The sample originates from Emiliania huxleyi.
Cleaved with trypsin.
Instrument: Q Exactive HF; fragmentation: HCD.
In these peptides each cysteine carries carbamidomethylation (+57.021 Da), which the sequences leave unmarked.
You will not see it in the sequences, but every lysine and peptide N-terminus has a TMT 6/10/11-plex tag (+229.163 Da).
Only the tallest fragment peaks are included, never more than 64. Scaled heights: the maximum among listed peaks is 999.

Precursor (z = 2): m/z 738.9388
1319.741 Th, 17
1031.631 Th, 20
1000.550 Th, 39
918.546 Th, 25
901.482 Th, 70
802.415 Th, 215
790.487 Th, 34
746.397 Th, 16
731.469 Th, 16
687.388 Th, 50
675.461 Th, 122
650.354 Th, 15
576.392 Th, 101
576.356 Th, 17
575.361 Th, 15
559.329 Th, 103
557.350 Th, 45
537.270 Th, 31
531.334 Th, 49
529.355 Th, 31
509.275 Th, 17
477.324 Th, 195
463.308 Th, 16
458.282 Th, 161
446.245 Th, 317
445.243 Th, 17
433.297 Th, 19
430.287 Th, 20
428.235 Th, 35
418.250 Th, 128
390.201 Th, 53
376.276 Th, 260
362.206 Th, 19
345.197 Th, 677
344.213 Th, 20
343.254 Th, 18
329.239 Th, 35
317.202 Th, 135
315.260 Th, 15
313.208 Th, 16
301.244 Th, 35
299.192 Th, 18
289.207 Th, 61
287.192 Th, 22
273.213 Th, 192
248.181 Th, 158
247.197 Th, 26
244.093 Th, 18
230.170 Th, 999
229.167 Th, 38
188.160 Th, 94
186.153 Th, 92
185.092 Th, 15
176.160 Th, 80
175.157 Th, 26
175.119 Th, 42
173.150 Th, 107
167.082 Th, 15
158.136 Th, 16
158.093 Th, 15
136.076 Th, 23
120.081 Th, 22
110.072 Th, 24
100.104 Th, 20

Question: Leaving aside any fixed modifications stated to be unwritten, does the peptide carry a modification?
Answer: Modifications to report: none.

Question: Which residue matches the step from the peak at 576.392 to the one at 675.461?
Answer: The observed gap, 99.069, agrees with the residue mass of valine (V), 99.068.

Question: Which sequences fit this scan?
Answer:
1) SEIQDVVTK [0.99]

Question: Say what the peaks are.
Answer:
mz,ion
376.276,y1
477.324,y2
576.392,y3
675.461,y4
790.487,y5
918.546,y6
1031.631,y7
317.202,b1
446.245,b2
559.329,b3
687.388,b4
802.415,b5
901.482,b6
1000.550,b7
428.235,b2-H2O
289.207,a1
418.250,a2
531.334,a3
230.170,whole tag

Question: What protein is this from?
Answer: Uncharacterized protein (EMIHUDRAFT_363991, R1B540), residues 85 to 93.